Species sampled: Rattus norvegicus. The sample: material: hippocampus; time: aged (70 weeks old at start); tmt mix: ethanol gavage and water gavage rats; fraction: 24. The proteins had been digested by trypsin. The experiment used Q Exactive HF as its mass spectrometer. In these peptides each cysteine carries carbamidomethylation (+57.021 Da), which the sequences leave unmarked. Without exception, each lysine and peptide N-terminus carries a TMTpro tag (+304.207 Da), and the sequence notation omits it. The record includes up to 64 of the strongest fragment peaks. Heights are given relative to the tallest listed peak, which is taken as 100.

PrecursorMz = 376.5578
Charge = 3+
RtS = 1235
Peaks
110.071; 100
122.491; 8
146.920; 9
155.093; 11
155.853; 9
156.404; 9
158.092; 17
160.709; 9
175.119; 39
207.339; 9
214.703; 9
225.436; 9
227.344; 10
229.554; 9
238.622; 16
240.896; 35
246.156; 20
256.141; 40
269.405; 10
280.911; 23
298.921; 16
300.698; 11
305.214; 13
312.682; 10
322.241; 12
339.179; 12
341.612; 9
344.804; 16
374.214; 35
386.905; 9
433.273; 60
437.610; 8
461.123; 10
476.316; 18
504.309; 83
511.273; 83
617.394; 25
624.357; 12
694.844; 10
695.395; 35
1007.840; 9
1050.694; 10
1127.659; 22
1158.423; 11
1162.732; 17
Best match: QAIHQAR, 60% or QALHQAR, 35%
I/L variants: identical fragment masses.
Neutral mass: 1126.652 Da
Fragment annotation under the best match: 110.071 -> Imm-H, 158.092 -> y1-NH3, 175.119 -> y1, 246.156 -> y2, 256.141 -> y4^2, 305.214 -> tag ion, 312.682 -> y5^2, 374.214 -> y3, 433.273 -> b1, 476.316 -> a2, 504.309 -> b2, 511.273 -> y4, 617.394 -> b3, 624.357 -> y5, 695.395 -> y6, 1127.659 -> prec